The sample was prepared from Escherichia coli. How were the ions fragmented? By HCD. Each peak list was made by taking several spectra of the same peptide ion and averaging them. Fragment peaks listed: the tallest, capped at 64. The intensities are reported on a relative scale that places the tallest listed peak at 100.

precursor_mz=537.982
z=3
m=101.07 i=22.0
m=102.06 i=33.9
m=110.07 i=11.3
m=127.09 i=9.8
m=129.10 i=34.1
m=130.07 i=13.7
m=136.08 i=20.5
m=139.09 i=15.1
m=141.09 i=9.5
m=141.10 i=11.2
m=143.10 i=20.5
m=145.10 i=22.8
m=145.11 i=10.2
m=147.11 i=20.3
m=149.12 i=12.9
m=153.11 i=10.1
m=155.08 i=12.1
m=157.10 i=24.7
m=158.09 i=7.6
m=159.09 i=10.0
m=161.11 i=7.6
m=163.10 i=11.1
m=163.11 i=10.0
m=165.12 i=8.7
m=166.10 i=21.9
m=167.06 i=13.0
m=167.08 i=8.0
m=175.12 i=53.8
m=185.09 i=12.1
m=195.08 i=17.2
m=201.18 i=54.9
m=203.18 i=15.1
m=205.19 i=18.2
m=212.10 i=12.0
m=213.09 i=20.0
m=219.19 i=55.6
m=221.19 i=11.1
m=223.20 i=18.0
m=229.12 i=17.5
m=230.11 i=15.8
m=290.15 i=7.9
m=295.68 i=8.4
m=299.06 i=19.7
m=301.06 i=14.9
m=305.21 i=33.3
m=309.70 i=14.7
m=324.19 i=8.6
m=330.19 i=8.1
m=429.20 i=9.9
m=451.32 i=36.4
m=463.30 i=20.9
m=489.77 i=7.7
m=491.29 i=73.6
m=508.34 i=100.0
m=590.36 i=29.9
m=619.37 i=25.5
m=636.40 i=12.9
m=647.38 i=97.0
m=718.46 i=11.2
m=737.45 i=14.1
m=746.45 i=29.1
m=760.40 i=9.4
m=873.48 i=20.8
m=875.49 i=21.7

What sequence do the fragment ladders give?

From precursor m/z 537.982 and charge 3+, the neutral mass comes to 1610.924 Da.

y ions: C-terminus first, starting mass water plus a proton (19.018):
y1 451.32: +432.30 = K(+304.21)
y2 508.34: +57.02 = G
y3 636.40: +128.06 = Q
y4 737.45: +101.05 = T
The last y ion falls 874.48 short of MH+, which corresponds to an unassigned stretch

The b ions, taken from the N-terminus, build up from a proton (1.007):
b1 491.29: +490.28 = W with the terminal +304.21
b2 590.36: +99.07 = V
b3 647.38: +57.02 = G
b4 746.45: +99.07 = V
b5 875.49: +129.04 = E

(+304.21)-WVGVETQGK(+304.21) is the matched peptide, and its calculated mass is 1610.924 Da.

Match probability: 99%
Explained peaks:
imm Q: 101.07
imm E: 102.06
imm W: 159.09
whole tag: 305.21
y1: 451.32
a1: 463.30
b1: 491.29
y2: 508.34
b2: 590.36
y3: 636.40
b3: 647.38
a4: 718.46
y4: 737.45
b4: 746.45
b5: 875.49